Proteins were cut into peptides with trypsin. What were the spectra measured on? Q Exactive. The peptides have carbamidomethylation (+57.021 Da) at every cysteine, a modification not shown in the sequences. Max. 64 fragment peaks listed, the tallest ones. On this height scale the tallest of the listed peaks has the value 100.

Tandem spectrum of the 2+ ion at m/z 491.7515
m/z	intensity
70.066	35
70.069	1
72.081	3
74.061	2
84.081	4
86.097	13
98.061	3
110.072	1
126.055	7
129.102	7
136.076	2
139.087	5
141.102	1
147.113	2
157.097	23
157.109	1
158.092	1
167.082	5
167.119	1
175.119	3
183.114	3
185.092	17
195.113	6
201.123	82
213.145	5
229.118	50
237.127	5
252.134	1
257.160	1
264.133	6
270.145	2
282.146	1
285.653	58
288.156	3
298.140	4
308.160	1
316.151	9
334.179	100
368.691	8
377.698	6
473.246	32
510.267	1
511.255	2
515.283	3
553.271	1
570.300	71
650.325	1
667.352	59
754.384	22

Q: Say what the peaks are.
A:
m/z 70.066: P immonium
m/z 86.097: L/I immonium
m/z 157.097: SP-CO internal
m/z 157.109: y1-H2O+
m/z 158.092: y1-NH3+
m/z 167.082: SP-H2O internal
m/z 167.119: PP-CO internal
m/z 175.119: y1+
m/z 185.092: SP internal
m/z 195.113: PP internal
m/z 201.123: a2+
m/z 229.118: b2+
m/z 237.127: y4++
m/z 264.133: SPP-H2O internal
m/z 282.146: SPP internal
m/z 285.653: y5++
m/z 288.156: a3+
m/z 298.140: b3-H2O+
m/z 316.151: b3+
m/z 334.179: y6++
m/z 368.691: y7-H2O++
m/z 377.698: y7++
m/z 473.246: y4+
m/z 553.271: y5-NH3+
m/z 570.300: y5+
m/z 650.325: y6-NH3+
m/z 667.352: y6+
m/z 754.384: y7+

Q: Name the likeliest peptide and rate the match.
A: DLSPPPNSR (confidence 99%)

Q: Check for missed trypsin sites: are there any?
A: Zero.

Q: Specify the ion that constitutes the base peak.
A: Identity of m/z 334.179: y6++ - the last 6 residues (PPPNSR), charge 2+.